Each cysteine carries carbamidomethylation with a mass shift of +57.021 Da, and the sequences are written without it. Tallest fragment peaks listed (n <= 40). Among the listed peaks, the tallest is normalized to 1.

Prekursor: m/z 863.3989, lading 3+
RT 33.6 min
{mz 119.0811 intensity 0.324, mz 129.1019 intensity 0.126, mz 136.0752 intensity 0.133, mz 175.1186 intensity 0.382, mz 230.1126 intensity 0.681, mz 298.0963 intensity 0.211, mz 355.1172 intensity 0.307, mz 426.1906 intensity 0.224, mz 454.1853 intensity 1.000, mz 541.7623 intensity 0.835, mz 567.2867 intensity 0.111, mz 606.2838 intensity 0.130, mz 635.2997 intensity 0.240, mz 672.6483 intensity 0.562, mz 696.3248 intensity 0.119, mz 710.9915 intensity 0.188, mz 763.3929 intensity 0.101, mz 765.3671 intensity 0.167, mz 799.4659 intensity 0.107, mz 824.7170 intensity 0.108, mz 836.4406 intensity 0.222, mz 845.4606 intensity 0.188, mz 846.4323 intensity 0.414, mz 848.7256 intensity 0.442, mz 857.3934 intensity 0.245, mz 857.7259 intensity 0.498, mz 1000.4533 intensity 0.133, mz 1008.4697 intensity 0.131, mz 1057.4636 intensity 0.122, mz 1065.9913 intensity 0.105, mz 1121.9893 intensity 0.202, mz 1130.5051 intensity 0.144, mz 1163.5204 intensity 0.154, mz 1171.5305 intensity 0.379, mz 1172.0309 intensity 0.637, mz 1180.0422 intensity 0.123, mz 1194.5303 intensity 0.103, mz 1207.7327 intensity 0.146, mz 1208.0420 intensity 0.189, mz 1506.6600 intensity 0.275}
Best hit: TQVEDENLYREETREEQTYR
Confidence in the match: 90%
Runners-up: none in contention
PTMs: none; Molecular formula: C107H166N32O43; Share of listed intensity explained: 49%; Bonds covered: 9 of 19; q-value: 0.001; Observed mass: 2587.175 Da; Order not fixed by the main ion series: T1-Q2, E6-E11, T13-E15, Q17-Y19
Fragment assignments:
- imm. Y, 136.0752
- y1, 175.1186
- b2, 230.1126
- y8++, 541.7623
- y4, 567.2867
- y9++, 606.2838
- y5, 696.3248
- precursor-H2O+++, 857.3934
- precursor-NH3+++, 857.7259
- y15++, 1008.4697
- y16-NH3++, 1057.4636
- y16++, 1065.9913
- y17-NH3++, 1121.9893
- y17++, 1130.5051
- y18-NH3++, 1171.5305
- y18-NH3++ isotope, 1172.0309
- y18++, 1180.0422
- y9-NH3, 1194.5303
- b12, 1506.6600

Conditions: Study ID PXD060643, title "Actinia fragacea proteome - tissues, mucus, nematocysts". The sample is from Actinia fragacea. Digestion enzyme: trypsin. Run on Q Exactive HF.